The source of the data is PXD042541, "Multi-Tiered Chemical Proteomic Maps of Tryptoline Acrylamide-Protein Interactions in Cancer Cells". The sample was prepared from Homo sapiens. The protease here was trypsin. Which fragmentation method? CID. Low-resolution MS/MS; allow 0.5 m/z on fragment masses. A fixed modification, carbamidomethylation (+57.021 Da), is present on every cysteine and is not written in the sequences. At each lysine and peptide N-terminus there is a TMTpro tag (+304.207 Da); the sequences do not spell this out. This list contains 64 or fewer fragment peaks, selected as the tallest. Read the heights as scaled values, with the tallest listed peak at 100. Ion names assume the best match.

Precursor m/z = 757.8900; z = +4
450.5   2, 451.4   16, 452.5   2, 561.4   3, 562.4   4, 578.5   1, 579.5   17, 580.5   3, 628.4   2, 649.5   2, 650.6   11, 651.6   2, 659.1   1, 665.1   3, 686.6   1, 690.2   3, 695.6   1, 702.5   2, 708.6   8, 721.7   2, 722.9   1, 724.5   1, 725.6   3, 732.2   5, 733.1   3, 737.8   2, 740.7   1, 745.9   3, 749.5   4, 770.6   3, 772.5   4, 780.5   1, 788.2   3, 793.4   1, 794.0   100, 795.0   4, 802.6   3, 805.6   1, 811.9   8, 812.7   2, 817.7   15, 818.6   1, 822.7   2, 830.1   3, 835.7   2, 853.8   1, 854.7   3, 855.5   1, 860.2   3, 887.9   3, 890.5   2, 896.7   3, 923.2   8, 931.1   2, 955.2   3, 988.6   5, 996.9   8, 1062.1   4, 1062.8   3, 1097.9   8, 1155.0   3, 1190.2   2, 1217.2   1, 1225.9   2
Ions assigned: 451.4 (y1+), 452.5 (y1+ isotope), 562.4 (y2-NH3+), 579.5 (y2+), 580.5 (y2+ isotope), 650.6 (y3+), 651.6 (y3+ isotope), 721.7 (y4+), 770.6 (b4-H2O+), 772.5 (b10++), 794.0 (b18+++), 817.7 (y5-H2O+), 818.6 (y5-H2O+ isotope), 830.1 (b11++), 835.7 (y5+), 923.2 (b13++), 988.6 (b14++), 1062.1 (b15++), 1097.9 (b16++), 1190.2 (b18++)
Sequence: ILQEYVEHQVDDAMM[Oxidation]ANAAQK
Chance of being right: 0.50
Other candidates: ILQEYVEHQVDDAM[Oxidation]MANAAQK 0.50
Too few site-determining ions to place the modification firmly.
Protein: Asparagine synthetase [glutamine-hydrolyzing] (ASNS, P08243) | Residues: 484-504 | Organism: Homo sapiens | Measured neutral mass: 3027.531 Da